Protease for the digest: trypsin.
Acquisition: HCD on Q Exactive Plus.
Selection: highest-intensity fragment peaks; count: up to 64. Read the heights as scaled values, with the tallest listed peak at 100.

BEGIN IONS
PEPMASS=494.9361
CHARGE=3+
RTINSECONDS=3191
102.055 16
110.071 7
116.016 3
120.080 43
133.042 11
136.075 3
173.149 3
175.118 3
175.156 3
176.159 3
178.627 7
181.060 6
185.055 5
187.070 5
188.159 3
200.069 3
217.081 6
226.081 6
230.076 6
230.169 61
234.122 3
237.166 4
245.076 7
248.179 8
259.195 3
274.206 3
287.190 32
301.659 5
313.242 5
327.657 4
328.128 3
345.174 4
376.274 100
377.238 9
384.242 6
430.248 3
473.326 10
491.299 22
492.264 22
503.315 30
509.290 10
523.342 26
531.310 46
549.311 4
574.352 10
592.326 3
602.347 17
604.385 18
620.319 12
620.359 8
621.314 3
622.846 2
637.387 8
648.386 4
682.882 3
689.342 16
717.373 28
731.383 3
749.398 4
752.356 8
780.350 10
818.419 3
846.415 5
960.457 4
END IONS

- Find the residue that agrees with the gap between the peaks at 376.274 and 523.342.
  The gap amounts to 147.068; the matching residue is phenylalanine (F) at residue mass 147.068.

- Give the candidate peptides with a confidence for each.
  [+229.1629]-GPFADENFK[+229.1629], probability 99%

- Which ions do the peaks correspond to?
  376.274	y(1)
523.342	y(2)
637.387	y(3)
287.190	b(1)
384.242	b(2)
531.310	b(3)
602.347	b(4)
717.373	b(5)
846.415	b(6)
960.457	b(7)
620.359	y(3)-17
749.398	y(4)-17
259.195	a(1)
503.315	a(3)
574.352	a(4)
818.419	a(6)
187.070	int AD
217.081	int DE-28
245.076	int DE
102.055	imm(E)
120.080	imm(F)
230.169	cleaved tag

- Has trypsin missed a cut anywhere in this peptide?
  Count: 0.

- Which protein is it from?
  Peptidyl-prolyl cis-trans isomerase H (Ppih, Q9D868), residues 93 to 101; it is shared, with other genes numbering 3.